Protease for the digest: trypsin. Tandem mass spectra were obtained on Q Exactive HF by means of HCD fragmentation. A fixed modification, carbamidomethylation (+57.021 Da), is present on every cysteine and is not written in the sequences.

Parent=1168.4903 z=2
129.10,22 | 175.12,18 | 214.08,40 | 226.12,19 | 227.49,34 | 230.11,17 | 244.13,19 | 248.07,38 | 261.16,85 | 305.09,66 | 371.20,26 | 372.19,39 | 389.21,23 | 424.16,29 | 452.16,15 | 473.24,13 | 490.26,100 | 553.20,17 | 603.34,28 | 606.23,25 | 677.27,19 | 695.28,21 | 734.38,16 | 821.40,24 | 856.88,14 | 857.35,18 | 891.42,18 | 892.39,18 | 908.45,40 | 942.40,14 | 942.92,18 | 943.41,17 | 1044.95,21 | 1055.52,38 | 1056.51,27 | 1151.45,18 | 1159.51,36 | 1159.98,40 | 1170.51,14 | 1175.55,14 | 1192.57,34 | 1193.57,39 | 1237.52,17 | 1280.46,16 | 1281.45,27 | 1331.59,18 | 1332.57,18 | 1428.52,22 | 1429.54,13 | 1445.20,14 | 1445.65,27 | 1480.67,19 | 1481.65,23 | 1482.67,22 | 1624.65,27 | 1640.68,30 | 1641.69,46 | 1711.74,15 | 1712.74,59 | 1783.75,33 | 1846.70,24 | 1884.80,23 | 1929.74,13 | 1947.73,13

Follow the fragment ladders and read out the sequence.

A precursor at m/z 1168.4903 with charge 2+ means a neutral mass of 2334.966 Da.

y ladder, read from the C-terminal end, beginning with water plus a proton (19.018):
y2 261.16: +242.14 = tentatively E + L/I, or K + N, order unknown
y3 389.21: +128.05 = Q
y4 490.26: +101.05 = T
y5 603.34: +113.08 = L/I
y6 734.38: +131.04 = M
y7 821.40: +87.02 = S
y8 908.45: +87.05 = S
y9 1055.52: +147.07 = F
y10 1192.57: +137.05 = H
y12 1481.65: +289.08 = tentatively C(+57.02) + E, order unknown
y13 1641.69: +160.04 = C(+57.02)
y14 1712.74: +71.05 = A
The gap from the last y ion to the whole peptide (MH+) is 623.23, which corresponds to a stretch of undetermined residues

For the b series, read from the N-terminus and start from a proton (1.007):
b2 248.07: +247.06 = tentatively C(+57.02) + S, order unknown
b3 305.09: +57.02 = G
b4 452.16: +147.07 = F
b5 553.20: +101.04 = T
b7 695.28: +142.08 = a gap consistent with A + A
b ion 1281.45: +586.17 = a stretch of undetermined residues
b ion 1428.52: +147.07 = F
b ion 1846.70: +418.18 = a stretch of undetermined residues
b ion 1947.73: +101.03 = T
From the final b ion to the whole peptide (MH+ minus water): 370.23 = a stretch of undetermined residues

Across the two ladders, b 553.20 to the complement of y 1712.74: 71.04 = A

Result: [247.06]GFTAAC[289.08]HFSSMLTQ[242.14], incomplete where a mass is shown. L = Leu or Ile.

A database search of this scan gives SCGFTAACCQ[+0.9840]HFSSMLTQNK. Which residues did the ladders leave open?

Gap 247.06 -> SC[+57.0215] (247.063)
Gap 289.08 -> C[+57.0215]Q[+0.9840] (289.073)
Gap 242.14 -> NK (242.138)
Total: 2334.949 Da calculated, 2334.966 Da from the precursor.

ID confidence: 85%
Peaks accounted for:
129.10 → y1-H2O
230.11 → int TQ
244.13 → y2-NH3
248.07 → b2
261.16 → y2
305.09 → b3
372.19 → y3-NH3
389.21 → y3
424.16 → a4
452.16 → b4
473.24 → y4-NH3
490.26 → y4
553.20 → b5
603.34 → y5
606.23 → b6-H2O
677.27 → b7-H2O
695.28 → b7
734.38 → y6
821.40 → y7
856.88 → y14²⁺
891.42 → y8-NH3
892.39 → y15²⁺
908.45 → y8
942.92 → y16²⁺
1044.95 → y18²⁺
1055.52 → y9
1159.98 → parent-NH3²⁺
1175.55 → y10-NH3
1192.57 → y10
1193.57 → y10 13C
1281.45 → b11
1428.52 → b12
1481.65 → y12
1624.65 → y13-NH3
1641.69 → y13
1712.74 → y14
1783.75 → y15
1846.70 → b16
1884.80 → y16
1929.74 → b17-H2O
1947.73 → b17